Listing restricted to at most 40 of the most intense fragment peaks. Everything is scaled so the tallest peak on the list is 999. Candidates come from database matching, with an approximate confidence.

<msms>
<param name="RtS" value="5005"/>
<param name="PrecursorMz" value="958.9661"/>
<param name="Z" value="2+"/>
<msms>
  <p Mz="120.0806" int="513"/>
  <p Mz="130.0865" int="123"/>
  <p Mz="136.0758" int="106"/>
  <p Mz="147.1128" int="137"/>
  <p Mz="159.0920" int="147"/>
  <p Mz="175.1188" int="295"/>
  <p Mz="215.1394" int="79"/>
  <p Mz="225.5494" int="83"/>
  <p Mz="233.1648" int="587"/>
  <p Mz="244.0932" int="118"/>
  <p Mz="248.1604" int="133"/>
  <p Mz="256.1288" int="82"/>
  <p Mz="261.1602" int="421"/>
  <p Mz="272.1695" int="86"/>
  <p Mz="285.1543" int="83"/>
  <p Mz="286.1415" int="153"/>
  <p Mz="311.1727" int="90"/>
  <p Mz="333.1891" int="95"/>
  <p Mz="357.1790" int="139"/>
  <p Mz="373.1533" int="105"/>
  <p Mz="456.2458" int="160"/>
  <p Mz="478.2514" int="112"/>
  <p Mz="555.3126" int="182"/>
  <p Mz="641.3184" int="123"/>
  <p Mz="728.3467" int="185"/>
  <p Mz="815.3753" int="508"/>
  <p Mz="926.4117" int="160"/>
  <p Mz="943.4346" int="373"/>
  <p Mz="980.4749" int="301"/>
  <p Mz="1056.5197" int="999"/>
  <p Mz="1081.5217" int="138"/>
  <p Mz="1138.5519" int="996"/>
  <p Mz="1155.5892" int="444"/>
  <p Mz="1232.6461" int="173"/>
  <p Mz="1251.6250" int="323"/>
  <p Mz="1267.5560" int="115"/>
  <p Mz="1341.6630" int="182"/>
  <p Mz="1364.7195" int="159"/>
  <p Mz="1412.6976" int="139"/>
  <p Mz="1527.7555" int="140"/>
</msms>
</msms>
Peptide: FLEDAWVLQSSYTETK, 99%
Modified residues: none
Formula: C88H129N19O29
Theoretical neutral mass: 1915.9204 Da
Matched intensity: 68%
Bond coverage: 12 of 15
Species: Solanum lycopersicum
Residues the ladder does not order: F1-L2, E3-D4, T13-E14
Annotation: imm F at 120.0806 | y(1)-NH3 at 130.0865 | imm Y at 136.0758 | y(1) at 147.1128 | imm W at 159.0920 | a(2) at 233.1648 | y(2) at 248.1604 | b(2) at 261.1602 | int DAW at 373.1533 | y(4) at 478.2514 | y(5) at 641.3184 | y(6) at 728.3467 | y(7) at 815.3753 | y(8)-NH3 at 926.4117 | y(8) at 943.4346 | y(9) at 1056.5197 | y(10)-NH3 at 1138.5519 | y(10) at 1155.5892 | y(11) at 1341.6630 | y(12) at 1412.6976

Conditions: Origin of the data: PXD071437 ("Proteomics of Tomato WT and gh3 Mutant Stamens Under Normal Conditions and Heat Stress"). Sample source (organism): Solanum lycopersicum. Sample conditions: strain: Micro-Tom; material: stamens from 10 mm floral buds. The peptides come from proteins digested with trypsin. Instrument = Q Exactive.